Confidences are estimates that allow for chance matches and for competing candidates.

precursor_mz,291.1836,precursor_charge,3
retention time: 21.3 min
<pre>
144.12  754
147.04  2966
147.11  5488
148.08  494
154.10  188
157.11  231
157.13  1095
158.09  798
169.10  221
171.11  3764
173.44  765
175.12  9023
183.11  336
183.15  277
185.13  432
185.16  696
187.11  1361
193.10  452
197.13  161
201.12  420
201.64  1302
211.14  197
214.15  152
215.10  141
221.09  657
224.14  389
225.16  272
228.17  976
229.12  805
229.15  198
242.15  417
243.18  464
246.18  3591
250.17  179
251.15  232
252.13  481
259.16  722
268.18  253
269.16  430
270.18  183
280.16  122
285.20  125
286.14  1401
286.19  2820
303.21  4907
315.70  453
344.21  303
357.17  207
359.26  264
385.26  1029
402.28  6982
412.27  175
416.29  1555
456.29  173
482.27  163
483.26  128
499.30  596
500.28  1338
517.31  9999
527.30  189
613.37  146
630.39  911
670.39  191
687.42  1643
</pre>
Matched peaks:
157.13,a2
158.09,y1-NH3
171.11,int(GL)
175.12,y1
185.13,b2
187.11,int(DV-CO)
201.12,int(LD-CO)
201.64,y3 2+
214.15,a3
215.10,int(DV)
224.14,b3-H2O
228.17,int(VK)
229.12,int(LD)
242.15,b3
259.16,y4 2+
285.20,y2-H2O
286.14,int(GLD)
286.19,y2-NH3
303.21,y2
315.70,y5 2+
344.21,y6 2+
385.26,y3-NH3
402.28,y3
499.30,y4-H2O
500.28,y4-NH3
517.31,y4
613.37,y5-NH3
630.39,y5
670.39,y6-NH3
687.42,y6
Proposed peptide: IAGLDVKR (99%)
Modifications: none; Error: +0.3 ppm; Intensity explained: 70%; Cleavages seen: 6 of 7; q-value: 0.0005; Protein match: Chaperone protein DnaK (dnaK, Q182E8); Observed mass: 870.529 Da; Order not shown by the fragments: I1-A2

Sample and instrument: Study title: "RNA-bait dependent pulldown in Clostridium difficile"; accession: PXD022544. Biological source: Clostridioides difficile 630. Sample conditions: strain: 630; material: cell lysate; extract: RNA-bait pull-down eluate (streptavidin beads). Protein digestion was performed with trypsin. MS2 spectra: HCD, acquired on Orbitrap Fusion.